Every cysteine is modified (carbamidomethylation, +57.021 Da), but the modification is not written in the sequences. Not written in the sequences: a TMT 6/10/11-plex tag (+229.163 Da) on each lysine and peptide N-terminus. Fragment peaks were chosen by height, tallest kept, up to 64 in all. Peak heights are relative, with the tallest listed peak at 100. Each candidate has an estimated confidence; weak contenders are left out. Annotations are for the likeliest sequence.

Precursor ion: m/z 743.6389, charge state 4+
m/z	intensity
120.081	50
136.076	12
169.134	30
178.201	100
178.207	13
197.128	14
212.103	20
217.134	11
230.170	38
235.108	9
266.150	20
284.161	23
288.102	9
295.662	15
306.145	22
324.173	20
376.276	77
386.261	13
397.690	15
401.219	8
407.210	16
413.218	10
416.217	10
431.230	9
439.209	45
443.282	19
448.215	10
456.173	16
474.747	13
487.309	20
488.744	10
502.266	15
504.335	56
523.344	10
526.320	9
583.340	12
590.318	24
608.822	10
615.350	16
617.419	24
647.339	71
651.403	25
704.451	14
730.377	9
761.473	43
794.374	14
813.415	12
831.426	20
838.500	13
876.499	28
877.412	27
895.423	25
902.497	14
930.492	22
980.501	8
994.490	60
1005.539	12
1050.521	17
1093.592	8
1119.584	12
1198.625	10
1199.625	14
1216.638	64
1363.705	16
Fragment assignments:
immonium F 120.081
internal VP-CO 169.134
internal VP 197.128
internal PN 212.103
whole tag 230.170
internal SF 235.108
internal PVS-H2O 266.150
internal PVS 284.161
internal SFA 306.145
y1 376.276
b2 386.261
internal PVSF 431.230
b3 443.282
internal PNED 456.173
y2-NH3 487.309
internal PVSFA 502.266
y2 504.335
b4-CH4SO 526.320
b5-CH4SO 583.340
b4 590.318
y9 2+ 608.822
internal PVSFAL 615.350
y3 617.419
b5 647.339
y4 704.451
b6-CH4SO 730.377
y5 761.473
b6 794.374
b7-CH4SO 831.426
y6 876.499
b7-H2O 877.412
b7 895.423
b8-CH4SO 930.492
b8 994.490
y7 1005.539
y8 1119.584
y9-H2O 1198.625
y9-H2O isotope 1199.625
y9 1216.638
y10 1363.705
Possible identities:
- GVGM[+15.9949]GM[+15.9949]TVPVSFALFPNEDGSLQK - very strong
Elemental formula: C126[13C]8H213N29[15N]2O40S2
Monoisotopic mass: 2970.5237 Da
Intensity explained: 70%
Backbone bonds with an ion: 17 of 23
Residues the ladder does not order: G1-V2, P9-L14

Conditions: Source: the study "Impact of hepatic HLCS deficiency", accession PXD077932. The sample analysed here came from Mus musculus. Conditions of this sample: run type: fraction series; material: liver; genotype: Hlcs floxed; time: 24 h fasted; tmt mix: eGFP-injected control and iCre-injected Hlcs liver knockout; fraction: 9. Cleavage enzyme: trypsin. Fragmentation was carried out by HCD, with Orbitrap Fusion Lumos as the instrument.